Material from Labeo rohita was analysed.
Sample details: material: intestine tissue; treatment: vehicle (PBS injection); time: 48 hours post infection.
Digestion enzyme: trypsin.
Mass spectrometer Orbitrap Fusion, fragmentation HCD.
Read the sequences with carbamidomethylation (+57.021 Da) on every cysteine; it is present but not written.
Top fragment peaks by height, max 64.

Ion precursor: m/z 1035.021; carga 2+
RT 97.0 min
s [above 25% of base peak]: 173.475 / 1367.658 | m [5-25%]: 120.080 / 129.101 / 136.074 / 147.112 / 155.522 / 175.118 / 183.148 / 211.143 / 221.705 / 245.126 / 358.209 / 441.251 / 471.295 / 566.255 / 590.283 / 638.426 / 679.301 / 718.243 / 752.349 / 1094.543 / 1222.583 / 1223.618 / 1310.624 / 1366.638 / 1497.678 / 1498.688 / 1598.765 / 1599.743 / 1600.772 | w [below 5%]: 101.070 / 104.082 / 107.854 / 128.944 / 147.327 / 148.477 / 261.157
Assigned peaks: 175.118 is y1 +R, 566.255 is y4 +FED, 752.349 is y6 +SV, 1094.543 is y10, 1222.583 is y12 +GA, 1366.638 is y14 +GS, 1497.678 is y15 +M, 1598.765 is y16 +T, 211.143 is b2 +LP, 358.209 is b3 +F, 471.295 is b4 +L, 183.148 is a2, 120.080 is Imm-F, 1498.688 is y15 M+1
Candidates, best first: {"LPFLTMGSGAASAISVFEDR": "firm"}
Molecular formula: C92H145N23O29S; Theoretical neutral mass: 2068.0299 Da; Intensity explained: 38%; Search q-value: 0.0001; Neutral mass: 2068.027 Da; Stretches of unproven order: L1-P2, G7-S8, G9-A10, A11-I14, S15-V16, F17-D19